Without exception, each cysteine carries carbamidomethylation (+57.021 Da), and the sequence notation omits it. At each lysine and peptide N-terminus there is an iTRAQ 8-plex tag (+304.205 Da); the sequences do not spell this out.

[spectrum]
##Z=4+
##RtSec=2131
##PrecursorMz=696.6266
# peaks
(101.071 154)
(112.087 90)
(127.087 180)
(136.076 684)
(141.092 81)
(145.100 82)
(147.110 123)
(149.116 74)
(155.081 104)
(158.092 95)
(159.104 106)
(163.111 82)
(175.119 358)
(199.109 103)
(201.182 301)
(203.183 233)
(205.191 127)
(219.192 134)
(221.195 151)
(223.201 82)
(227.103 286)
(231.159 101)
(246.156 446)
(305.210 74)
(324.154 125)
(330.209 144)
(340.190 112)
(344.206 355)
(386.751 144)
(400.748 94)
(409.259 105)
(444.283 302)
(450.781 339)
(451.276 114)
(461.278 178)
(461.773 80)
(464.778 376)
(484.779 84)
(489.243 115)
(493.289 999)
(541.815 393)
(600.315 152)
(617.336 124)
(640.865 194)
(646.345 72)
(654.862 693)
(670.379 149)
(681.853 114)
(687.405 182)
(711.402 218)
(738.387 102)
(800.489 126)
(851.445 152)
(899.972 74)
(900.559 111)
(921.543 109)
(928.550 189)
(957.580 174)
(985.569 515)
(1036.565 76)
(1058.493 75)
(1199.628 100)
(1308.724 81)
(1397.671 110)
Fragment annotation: 175.119 = y1 +R; 246.156 = y2 +A; 489.243 = y4 +NE; 921.543 = y5 +K; 461.278 = y5(2+); 1036.565 = y6 +D; 1199.628 = y7 +Y; 600.315 = y7(2+); 681.853 = y8(2+) +Y; 738.387 = y9(2+) +L; 851.445 = y11(2+) +PE; 899.972 = y12(2+) +P; 231.159 = b1(2+) +R; 687.405 = b3 +PE; 344.206 = b3(2+); 800.489 = b4 +L; 400.748 = b4(2+); 928.550 = b5 +Q; 464.778 = b5(2+); 985.569 = b6 +G; 493.289 = b6(2+); 541.815 = b7(2+) +P; 1308.724 = b9 +PE; 654.862 = b9(2+); 711.402 = b10(2+) +L; 158.092 = y1-17; 670.379 = b3-17; 484.779 = b6-17(2+); 646.345 = b9-17(2+); 900.559 = a5; 957.580 = a6; 127.087 = int. GP-28; 155.081 = int. GP; 199.109 = int. PE-28; 227.103 = int. PE; 324.154 = int. PPE; 101.071 = immonium Q; 112.087 = immonium R-17; 136.076 = immonium Y; 305.210 = tag ion
Leading candidate: RPELQGPPELYYDKNEAR
Confidence: 0.99
Next best: none in contention
Chemical formula: C110[13C]14H195N33[15N]2O37; Theoretical neutral mass: 2782.4864 Da; Matched intensity: 72%; Bonds covered: 14 of 17; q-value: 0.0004

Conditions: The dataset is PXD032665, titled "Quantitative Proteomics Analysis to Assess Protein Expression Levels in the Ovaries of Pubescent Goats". Species: Capra hircus. Recorded for this sample: strain: Anhui white goat; material: ovary; itraq mix: prepubertal and pubertal ovaries. The enzyme used for digestion was trypsin. The spectra were recorded on Q Exactive HF.